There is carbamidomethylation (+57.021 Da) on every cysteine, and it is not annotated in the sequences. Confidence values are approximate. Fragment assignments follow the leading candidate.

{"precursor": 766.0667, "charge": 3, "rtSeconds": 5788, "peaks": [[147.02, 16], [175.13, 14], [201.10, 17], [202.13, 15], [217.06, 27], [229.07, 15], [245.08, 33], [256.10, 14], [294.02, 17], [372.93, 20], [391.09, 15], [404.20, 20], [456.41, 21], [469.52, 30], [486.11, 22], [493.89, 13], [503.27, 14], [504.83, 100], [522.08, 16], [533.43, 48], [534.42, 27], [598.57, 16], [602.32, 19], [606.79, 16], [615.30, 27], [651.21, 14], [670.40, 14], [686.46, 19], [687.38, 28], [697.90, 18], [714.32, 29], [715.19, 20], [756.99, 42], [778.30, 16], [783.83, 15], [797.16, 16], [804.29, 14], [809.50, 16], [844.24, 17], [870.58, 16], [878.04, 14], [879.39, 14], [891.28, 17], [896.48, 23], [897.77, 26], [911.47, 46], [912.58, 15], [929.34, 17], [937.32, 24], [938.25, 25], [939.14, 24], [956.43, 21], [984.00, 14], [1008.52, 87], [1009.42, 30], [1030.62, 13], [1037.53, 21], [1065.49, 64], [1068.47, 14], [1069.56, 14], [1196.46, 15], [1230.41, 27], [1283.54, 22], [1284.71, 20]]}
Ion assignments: 175.13 is y1+ +R, 686.46 is y6+, 911.47 is y8+ +PQ, 456.41 is y8++, 1008.52 is y9+ +P, 504.83 is y9++, 1065.49 is y10+ +G, 533.43 is y10++, 1196.46 is y11+ +M, 1283.54 is y12+ +S, 245.08 is b2+ +DE, 714.32 is b7+, 217.06 is a2+, 486.11 is b5+ or y4+, 615.30 is y5+ or b6+, 912.58 is y8+ iso1, 1009.42 is y9+ iso1, 1284.71 is y12+ iso1
Call: DEIGAEVTVVSMGPPQAEVVLR
Certainty: 99%
Other possibilities: none
Calculated monoisotopic mass: 2295.1780 Da; Cleavages seen: 9 of 21; Taxon: Filifactor alocis; Order taken from the database: D1-E2, I3-V7, T8-V10, P15-Q16, A17-L21

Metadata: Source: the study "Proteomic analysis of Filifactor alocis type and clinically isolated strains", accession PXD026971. Sample from Filifactor alocis. Cleavage enzyme: trypsin. Instrument: Orbitrap Fusion (fragmentation by HCD). MS2 resolution: low (0.5 m/z tolerance).